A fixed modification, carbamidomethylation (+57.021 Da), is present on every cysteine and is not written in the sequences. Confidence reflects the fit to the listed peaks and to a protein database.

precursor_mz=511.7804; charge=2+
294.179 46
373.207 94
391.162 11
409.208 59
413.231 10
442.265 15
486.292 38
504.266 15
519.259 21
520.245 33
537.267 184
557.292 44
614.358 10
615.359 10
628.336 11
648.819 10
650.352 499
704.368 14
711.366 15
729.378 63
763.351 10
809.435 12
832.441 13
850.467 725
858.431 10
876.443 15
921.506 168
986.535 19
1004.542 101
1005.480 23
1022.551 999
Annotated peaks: 294.179 (y2 +FK); 409.208 (y3 +D); 537.267 (y4 +Q); 650.352 (y5 +L); 850.467 (y6 +K(+72.02)); 921.506 (y7 +A); 373.207 (b3 +TAK(+72.02)); 486.292 (b4 +L); 614.358 (b5 +Q); 729.378 (b6 +D); 876.443 (b7 +F); 519.259 (y4-H2O); 520.245 (y4-NH3); 711.366 (b6-H2O); 858.431 (b7-H2O); 1022.551 (prec); 391.162 (int QDF); 442.265 (int K(+72.02)LQ); 557.292 (int K(+72.02)LQD)
Rank 1: TAK(+72.02)LQDFK [fairly confident, 90%]
Chemical formula: C46H75N11O15; Mass error: +1.8 ppm; Explained intensity: 92%; Backbone bonds with an ion: 7 of 7; Source protein: Serine hydroxymethyltransferase, mitochondrial (Shmt2, Q9CZN7); Location: 462-469; Species: Mus musculus

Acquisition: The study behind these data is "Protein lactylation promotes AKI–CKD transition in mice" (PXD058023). The origin of the sample is Mus musculus. Sample details: material: kidney. The proteins had been digested by trypsin. Instrument for these spectra: timsTOF Pro. The software merged each recognised isotope cluster into one peak at charge 1.